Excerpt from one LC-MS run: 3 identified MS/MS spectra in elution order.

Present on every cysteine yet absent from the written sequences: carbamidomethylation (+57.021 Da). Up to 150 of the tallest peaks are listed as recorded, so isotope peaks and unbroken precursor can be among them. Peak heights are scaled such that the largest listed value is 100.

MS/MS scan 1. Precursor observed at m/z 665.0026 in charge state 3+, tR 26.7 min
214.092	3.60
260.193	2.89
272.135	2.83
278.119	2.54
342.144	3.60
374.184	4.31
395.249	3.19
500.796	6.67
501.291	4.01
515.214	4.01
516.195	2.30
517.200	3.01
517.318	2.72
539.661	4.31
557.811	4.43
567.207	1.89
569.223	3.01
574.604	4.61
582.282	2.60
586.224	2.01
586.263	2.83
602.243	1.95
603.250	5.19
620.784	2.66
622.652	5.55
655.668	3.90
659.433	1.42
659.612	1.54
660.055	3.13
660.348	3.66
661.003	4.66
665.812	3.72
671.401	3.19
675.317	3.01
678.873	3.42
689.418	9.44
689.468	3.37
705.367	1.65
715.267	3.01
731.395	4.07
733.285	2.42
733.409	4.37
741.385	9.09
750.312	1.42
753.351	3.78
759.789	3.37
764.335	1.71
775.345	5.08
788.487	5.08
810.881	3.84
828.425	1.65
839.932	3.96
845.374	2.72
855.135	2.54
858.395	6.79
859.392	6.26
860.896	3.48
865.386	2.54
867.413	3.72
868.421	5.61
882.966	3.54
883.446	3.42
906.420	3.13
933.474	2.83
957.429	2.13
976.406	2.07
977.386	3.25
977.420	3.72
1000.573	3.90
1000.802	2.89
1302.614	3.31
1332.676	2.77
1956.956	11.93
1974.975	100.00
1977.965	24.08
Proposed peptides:
1) QTSSESMKNPDVSKVDIK	90%
What each peak is: y_2 at 260.193, y_6 at 689.418, y_7 at 788.487, y_9 at 1000.573, y_9++ at 500.796, y_10++ at 557.811, b_11++ at 603.250, b_16++ at 867.413, y_6-H2O at 671.401, y_12-NH3++ at 678.873, b_5-H2O at 515.214, b_5-NH3 at 516.195, b_6-H2O at 602.243, b_7-H2O at 733.285, b_9-NH3 at 976.406, b_16-H2O++ at 858.395

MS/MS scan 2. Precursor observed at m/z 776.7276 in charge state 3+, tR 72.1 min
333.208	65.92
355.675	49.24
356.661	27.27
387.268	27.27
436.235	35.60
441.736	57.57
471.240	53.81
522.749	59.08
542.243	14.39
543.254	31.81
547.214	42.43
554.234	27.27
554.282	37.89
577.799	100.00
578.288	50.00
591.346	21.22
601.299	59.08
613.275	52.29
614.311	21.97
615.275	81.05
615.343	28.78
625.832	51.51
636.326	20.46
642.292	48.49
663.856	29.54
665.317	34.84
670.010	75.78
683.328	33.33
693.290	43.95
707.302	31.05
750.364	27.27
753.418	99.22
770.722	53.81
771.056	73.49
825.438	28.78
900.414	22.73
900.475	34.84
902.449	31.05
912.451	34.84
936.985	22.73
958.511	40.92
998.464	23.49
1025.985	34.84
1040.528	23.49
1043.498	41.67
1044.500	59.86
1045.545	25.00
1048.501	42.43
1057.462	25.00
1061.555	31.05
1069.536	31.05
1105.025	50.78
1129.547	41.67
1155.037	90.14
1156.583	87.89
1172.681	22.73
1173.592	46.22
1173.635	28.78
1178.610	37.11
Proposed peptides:
1) MATHTAPIYGINTGFGSLYSVK	90%
What each peak is: y_3 at 333.208, y_7 at 753.418, y_8 at 900.475, b_5 at 542.243, b_6 at 613.275, b_7++ at 355.675, b_10 at 1043.498, b_11 at 1156.583, y_5-H2O at 591.346, y_8-H2O++ at 441.736, y_10-H2O at 1040.528, y_11-H2O++ at 577.799, y_11-NH3++ at 578.288, prec-H2O+++ at 770.722, prec-H2O+++ isotope at 771.056

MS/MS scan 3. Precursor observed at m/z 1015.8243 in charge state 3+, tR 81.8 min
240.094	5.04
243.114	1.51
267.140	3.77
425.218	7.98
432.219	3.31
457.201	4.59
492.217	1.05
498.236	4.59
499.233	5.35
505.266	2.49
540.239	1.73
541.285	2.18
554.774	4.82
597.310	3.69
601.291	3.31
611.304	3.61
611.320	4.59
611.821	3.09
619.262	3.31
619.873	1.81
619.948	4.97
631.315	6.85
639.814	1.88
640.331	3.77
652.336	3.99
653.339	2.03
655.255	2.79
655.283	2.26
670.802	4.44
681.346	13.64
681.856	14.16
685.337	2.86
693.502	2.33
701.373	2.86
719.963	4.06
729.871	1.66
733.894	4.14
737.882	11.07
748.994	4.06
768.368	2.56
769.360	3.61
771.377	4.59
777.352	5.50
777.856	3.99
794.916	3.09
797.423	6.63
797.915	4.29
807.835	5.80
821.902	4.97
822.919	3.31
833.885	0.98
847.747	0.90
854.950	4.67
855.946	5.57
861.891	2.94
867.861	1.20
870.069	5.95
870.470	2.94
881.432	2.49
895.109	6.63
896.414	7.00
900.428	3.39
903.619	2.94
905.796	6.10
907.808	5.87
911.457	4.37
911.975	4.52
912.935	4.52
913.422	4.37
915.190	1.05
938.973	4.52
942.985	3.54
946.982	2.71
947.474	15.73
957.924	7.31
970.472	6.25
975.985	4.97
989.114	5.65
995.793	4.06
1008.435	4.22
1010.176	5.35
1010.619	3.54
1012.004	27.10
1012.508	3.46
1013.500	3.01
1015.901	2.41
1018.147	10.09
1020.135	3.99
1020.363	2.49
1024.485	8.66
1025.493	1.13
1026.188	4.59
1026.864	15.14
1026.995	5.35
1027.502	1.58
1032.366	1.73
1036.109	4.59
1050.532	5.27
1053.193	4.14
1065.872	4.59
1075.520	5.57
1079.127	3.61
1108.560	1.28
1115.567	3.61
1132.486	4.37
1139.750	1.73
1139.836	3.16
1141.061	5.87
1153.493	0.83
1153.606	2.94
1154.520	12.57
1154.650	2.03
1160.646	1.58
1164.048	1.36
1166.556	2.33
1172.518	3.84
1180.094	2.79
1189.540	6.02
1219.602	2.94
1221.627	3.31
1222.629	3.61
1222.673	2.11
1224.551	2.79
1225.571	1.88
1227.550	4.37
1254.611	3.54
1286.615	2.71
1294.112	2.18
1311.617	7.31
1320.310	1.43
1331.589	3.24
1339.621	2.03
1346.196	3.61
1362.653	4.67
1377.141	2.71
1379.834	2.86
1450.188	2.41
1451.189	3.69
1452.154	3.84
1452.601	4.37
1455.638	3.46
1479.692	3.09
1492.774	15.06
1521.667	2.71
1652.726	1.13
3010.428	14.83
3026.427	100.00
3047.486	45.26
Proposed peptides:
1) IHSSQVNNDLLGTLTNNAEQQLDDMFK	90%
What each peak is: y_5 at 655.283, y_6 at 768.368, y_7 at 896.414, y_8 at 1024.485, y_10 at 1224.551, y_13++ at 777.352, y_14++ at 833.885, y_16++ at 912.935, b_4 at 425.218, b_6 at 652.336, b_9++ at 498.236, b_10 at 1108.560, b_10++ at 554.774, b_11 at 1221.627, b_11++ at 611.320, b_14 at 1492.774, b_15++ at 797.423, b_17++ at 911.457, b_18++ at 946.982, b_20++ at 1075.520, b_26++ at 1450.188, b_12-NH3++ at 631.315, b_13-NH3 at 1362.653, b_13-H2O++ at 681.346, b_14-H2O++ at 737.882, b_11++ isotope at 611.821, b_6 isotope at 653.339, y_13++ isotope at 777.856, y_8 isotope at 1025.493, b_11 isotope at 1222.629

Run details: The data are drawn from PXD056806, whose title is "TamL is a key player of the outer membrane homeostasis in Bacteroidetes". The sample is from Flavobacterium johnsoniae. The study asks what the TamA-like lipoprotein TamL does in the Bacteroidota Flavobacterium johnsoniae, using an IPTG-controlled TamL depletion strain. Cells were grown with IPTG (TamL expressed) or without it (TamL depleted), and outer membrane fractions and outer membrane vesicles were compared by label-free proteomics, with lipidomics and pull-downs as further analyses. Conditions of this sample: medium: CYE medium. For digestion, trypsin was used. Mass spectrometer used: timsTOF Pro.